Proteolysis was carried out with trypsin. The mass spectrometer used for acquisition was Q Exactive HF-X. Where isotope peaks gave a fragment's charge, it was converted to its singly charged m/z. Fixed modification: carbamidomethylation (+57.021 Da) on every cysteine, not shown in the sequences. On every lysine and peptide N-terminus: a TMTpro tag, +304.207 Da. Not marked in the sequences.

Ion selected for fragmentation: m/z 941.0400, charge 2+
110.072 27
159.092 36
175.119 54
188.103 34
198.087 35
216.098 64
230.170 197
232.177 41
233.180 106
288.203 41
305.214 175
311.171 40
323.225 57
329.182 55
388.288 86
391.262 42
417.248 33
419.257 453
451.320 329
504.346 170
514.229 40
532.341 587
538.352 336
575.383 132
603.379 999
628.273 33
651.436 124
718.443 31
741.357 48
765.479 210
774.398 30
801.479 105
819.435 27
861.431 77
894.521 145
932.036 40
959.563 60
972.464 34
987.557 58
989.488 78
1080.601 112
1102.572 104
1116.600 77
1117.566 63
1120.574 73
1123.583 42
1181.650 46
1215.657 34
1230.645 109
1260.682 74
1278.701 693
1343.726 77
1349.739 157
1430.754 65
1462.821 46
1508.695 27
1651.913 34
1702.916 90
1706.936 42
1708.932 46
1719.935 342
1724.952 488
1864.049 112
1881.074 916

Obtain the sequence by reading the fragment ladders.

Precursor record: m/z 941.0400 | charge 2+ | neutral mass 1880.065 Da.

Stepping through the y ions from the C-terminus, beginning from water plus a proton (19.018):
y1 451.320: +432.302 = K(+304.21)
y2 538.352: +87.032 = S
y3 651.436: +113.084 = L/I
y4 765.479: +114.043 = N
y5 894.521: +129.042 = E
y6 1080.601: +186.080 = W
y7 1181.650: +101.049 = T
y8 1278.701: +97.051 = P
y9 1349.739: +71.038 = A
y10 1462.821: +113.082 = L/I
Whole peptide (MH+) minus the last y ion: 418.25 = N with the terminal +304.21

b series | from N-terminus | start H+ (1.007):
b1 419.257: +418.250 = N with the terminal +304.21
b2 532.341: +113.084 = L/I
b3 603.379: +71.038 = A
b5 801.479: +198.100 = a mass that would fit P + T
b6 987.557: +186.078 = W
b7 1116.600: +129.043 = E
b8 1230.645: +114.045 = N
b9 1343.726: +113.081 = L/I
b10 1430.754: +87.028 = S
End of the b ladder to MH+ - H2O: 432.31 = K(+304.21)

NLAPTWENLSK matches; calculated mass 1880.065 Da. These steps cannot tell L from I.

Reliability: very strong, 99%
Marked peaks: 451.320 y1+ +K; 538.352 y2+ +S; 651.436 y3+ +L; 765.479 y4+ +N; 894.521 y5+ +E; 1080.601 y6+ +W; 1181.650 y7+ +T; 1278.701 y8+ +P; 1349.739 y9+ +A; 1462.821 y10+ +L; 419.257 b1+ +N; 532.341 b2+ +L; 603.379 b3+ +A; 801.479 b5+ +PT; 987.557 b6+ +W; 1116.600 b7+ +E; 1230.645 b8+ +N; 1343.726 b9+ +L; 1430.754 b10+ +S; 1260.682 y8-H2O+; 391.262 a1+; 504.346 a2+; 575.383 a3+; 959.563 a6+; 932.036 precursor-H2O++; 1881.074 precursor+; 514.229 internal PTWE; 628.273 internal PTWEN; 741.357 internal PTWENL; 159.092 Imm-W; 305.214 cleaved tag